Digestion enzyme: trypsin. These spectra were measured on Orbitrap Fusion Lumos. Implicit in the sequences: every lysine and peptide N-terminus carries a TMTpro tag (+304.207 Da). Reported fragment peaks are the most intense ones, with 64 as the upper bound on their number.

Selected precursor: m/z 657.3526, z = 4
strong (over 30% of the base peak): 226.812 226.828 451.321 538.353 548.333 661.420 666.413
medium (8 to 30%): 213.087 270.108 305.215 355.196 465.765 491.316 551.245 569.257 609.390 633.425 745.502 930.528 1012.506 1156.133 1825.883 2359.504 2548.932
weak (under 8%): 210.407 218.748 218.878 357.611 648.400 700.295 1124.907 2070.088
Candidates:
1) SVGLPDGLADMLADSDVGASK - highly likely, 90%
Mods: only the fixed ones | Chemical formula: C100[13C]14H190N24[15N]4O39S | Monoisotopic mass: 2625.3817 Da | Mass error: -0.1 ppm | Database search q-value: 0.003 | Stretches of unproven order: S1-V2, P5-G7, L8-V17
What each peak is: 451.321 -> y1+ | 538.353 -> y2+ | 609.390 -> y3+ | 666.413 -> y4+ | 491.316 -> b2+ | 548.333 -> b3+ | 661.420 -> b4+ | 930.528 -> b7+ | 648.400 -> y4-H2O+ | 633.425 -> a4+ | 213.087 -> int. PD | 270.108 -> int. PDG | 569.257 -> int. PDGLAD | 305.215 -> intact tag